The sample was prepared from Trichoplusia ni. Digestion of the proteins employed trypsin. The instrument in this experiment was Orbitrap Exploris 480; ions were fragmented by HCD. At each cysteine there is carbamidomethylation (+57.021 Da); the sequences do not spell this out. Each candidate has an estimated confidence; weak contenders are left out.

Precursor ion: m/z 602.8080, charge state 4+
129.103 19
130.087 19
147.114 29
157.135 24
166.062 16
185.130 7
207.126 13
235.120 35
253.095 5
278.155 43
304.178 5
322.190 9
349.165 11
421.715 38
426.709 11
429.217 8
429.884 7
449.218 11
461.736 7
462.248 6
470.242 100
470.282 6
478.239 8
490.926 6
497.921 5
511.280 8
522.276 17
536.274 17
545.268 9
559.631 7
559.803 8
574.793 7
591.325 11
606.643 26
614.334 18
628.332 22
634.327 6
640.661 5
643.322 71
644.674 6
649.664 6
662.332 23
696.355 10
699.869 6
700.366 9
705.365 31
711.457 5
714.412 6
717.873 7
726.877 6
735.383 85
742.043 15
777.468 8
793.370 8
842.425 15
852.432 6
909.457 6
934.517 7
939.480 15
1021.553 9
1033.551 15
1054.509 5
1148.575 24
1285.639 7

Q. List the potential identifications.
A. ALHDLLRDSPHVDPHNLAEMK (confidence 99%)

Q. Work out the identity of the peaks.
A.
470.242: y8++
735.383: b13++
278.155: y2+
421.715: y7++
235.120: PH internal
705.365: y6+
147.114: y1+
606.643: b16+++
157.135: a2+
662.332: PHNLAE internal
628.332: b11++
129.103: y1-H2O+
130.087: y1-NH3+
842.425: y7+
939.480: y8+
742.043: y19+++
207.126: PH-CO internal
449.218: PHVD internal
591.325: y5+
349.165: PHN internal
696.355: y18+++
1021.553: b9+
322.190: b3+
511.280: b9++
559.803: b10++
478.239: y4+
461.736: y8-NH3++
185.130: b2+
934.517: b8+
726.877: b13-NH3++
852.432: b15++
462.248: PHNL internal
909.457: b16++
304.178: b3-H2O+
1054.509: y9+
253.095: HD internal

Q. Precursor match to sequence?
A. Calculated m/z: 602.8089; error: -1.6 ppm.

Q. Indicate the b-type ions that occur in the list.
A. b2, b3, b8, b9, b10, b11, b13, b15 and b16.

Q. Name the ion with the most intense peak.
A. The m/z 470.242 peak is y8++, meaning the last 8 residues (PHNLAEMK), charge 2+.